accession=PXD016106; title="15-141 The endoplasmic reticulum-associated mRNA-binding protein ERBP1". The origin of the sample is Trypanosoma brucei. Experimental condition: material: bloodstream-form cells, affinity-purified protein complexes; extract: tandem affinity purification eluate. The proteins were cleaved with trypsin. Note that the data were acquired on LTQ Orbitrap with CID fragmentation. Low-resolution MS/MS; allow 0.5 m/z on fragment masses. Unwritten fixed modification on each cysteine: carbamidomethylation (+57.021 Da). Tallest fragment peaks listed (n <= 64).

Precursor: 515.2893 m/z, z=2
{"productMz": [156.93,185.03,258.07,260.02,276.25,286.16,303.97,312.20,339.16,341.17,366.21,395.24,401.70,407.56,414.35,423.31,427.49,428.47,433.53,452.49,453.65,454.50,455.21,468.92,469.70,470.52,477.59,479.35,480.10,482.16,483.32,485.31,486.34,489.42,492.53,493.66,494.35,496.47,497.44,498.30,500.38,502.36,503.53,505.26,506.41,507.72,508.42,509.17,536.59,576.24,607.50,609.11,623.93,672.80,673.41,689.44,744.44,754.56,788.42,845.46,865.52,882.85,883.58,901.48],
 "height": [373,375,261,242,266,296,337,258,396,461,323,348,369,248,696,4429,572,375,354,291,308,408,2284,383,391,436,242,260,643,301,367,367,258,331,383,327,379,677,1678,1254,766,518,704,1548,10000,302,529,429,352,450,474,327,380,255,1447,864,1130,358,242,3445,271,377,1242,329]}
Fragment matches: 276.25 [y2], 286.16 [b3], 339.16 [b4-H2O], 423.31 [y3], 494.35 [b5], 506.41 [precursor-H2O++], 607.50 [b6], 673.41 [y5], 744.44 [y6], 754.56 [b7], 845.46 [y7], 865.52 [b8-H2O], 883.58 [b8]
Candidates:
1. ALTAHLFEK, probability 99%
Precursor mass error: -1.4 ppm
Share of listed intensity explained: 49%
Bond coverage: 7 of 8
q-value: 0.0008